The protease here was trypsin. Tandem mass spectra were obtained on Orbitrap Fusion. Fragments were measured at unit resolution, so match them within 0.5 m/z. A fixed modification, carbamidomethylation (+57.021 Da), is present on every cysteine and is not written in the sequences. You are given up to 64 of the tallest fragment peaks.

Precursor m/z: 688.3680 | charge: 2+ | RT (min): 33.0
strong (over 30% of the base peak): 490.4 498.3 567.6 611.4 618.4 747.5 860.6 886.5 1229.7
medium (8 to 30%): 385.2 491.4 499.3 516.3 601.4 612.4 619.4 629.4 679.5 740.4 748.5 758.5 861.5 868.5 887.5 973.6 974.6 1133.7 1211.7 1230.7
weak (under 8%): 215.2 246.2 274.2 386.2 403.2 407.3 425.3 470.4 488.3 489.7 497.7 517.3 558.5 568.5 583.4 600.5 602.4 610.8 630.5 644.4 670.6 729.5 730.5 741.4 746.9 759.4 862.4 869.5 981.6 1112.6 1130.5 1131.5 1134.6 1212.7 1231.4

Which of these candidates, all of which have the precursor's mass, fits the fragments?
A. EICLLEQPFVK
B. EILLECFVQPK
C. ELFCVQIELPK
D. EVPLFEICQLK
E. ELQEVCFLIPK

The answer is A. Ion matches (b and y): 15 for A, 5 for B, 3 for C, 1 for D and 5 for E.

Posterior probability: 99%
Ions assigned:
747.5	y6+
490.4	y4+
611.4	b5-H2O+
618.4	y5+
860.6	y7+
498.3	b4-H2O+
567.6	y9++
1229.7	b10+
886.5	b7+
740.4	b6-H2O+
748.5	y6+ 13C
385.2	b3-H2O+
629.4	b5+
1230.7	b10+ 13C
758.5	b6+
861.5	y7+ 13C
491.4	y4+ 13C
973.6	y8+
1211.7	b10-H2O+
679.5	prec-H2O++
516.3	b4+
601.4	y5-NH3+ or a5+
612.4	b5-H2O+ 13C
887.5	b7+ 13C
619.4	y5+ 13C
1133.7	y9+
868.5	b7-H2O+
974.6	y8+ 13C
499.3	b4-H2O+ 13C
403.2	b3+
630.5	b5+ 13C
1134.6	y9+ 13C
759.4	b6+ 13C
600.5	y5-H2O+
246.2	y2+
1130.5	b9+
517.3	b4+ 13C
729.5	y6-H2O+
215.2	a2+
1131.5	b9+ 13C
1112.6	b9-H2O+